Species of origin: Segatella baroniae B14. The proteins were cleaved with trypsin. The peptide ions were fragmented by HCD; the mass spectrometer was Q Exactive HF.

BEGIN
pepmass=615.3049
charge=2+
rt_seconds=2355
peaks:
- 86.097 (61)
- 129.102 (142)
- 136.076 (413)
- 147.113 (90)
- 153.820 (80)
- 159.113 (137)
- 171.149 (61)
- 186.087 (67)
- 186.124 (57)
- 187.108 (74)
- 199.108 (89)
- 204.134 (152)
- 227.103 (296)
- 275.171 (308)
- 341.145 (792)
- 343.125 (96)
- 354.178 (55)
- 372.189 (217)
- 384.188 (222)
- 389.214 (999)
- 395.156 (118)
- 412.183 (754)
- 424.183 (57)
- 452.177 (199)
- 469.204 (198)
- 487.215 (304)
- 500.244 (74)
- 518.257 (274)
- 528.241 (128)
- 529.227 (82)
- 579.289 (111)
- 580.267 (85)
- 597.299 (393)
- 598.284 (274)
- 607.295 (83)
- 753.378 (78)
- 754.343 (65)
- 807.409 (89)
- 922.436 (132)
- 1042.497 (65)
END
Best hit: EATEALPENAGK
ID confidence: 0.90
Mods: none | Elemental formula: C51H84N14O21 | Monoisotopic mass: 1228.5935 Da | Precursor error: +1.4 ppm | Matched intensity: 56% | Backbone bonds with an ion: 5 of 11 | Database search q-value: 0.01 | Taxon: Segatella baroniae | Measured neutral mass: 1228.595 Da
Peak identities:
- imm. L/I, 86.097
- y1-H2O, 129.102
- y1, 147.113
- y2-H2O, 186.124
- y2-NH3, 187.108
- y2, 204.134
- y3, 275.171
- int(PEN), 341.145
- y4-NH3, 372.189
- y4, 389.214
- int(PENA), 412.183
- int(PENAG), 469.204
- y5-H2O, 500.244
- y5, 518.257
- y6-NH3, 598.284